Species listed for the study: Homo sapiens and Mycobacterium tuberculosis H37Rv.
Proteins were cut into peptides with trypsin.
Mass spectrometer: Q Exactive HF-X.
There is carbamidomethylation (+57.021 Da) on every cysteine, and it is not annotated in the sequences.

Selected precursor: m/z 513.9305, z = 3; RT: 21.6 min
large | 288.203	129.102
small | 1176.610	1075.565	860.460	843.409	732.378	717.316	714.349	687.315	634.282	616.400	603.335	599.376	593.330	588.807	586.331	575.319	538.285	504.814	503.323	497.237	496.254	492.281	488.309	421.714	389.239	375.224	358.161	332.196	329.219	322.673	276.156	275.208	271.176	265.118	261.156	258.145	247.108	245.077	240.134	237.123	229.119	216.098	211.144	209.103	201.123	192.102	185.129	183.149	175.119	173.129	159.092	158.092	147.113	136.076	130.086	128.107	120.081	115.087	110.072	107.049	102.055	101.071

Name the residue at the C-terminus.
Lysine, symbol K.

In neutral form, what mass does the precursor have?
1538.770 Da, from (m/z − 1.00728) × 3.

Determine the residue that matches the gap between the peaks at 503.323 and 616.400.
Observed 113.077, residue mass 113.084, matched to leucine or isoleucine (L/I).

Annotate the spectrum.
{"129.102": "y1-18", "136.076": "imm. Y", "147.113": "y1", "130.086": "y1-17", "173.129": "a2", "201.123": "b2", "101.071": "imm. Q", "102.055": "imm. E", "599.376": "y5-17", "1075.565": "y9", "275.208": "y2", "588.807": "y10^2+", "1176.610": "y10", "538.285": "y9^2+", "503.323": "y4", "616.400": "y5"}

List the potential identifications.
VTYTSQEDLVEKK, 90%

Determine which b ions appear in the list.
b2.

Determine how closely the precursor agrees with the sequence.
The error is -8.5 ppm relative to the theoretical m/z of 513.9349.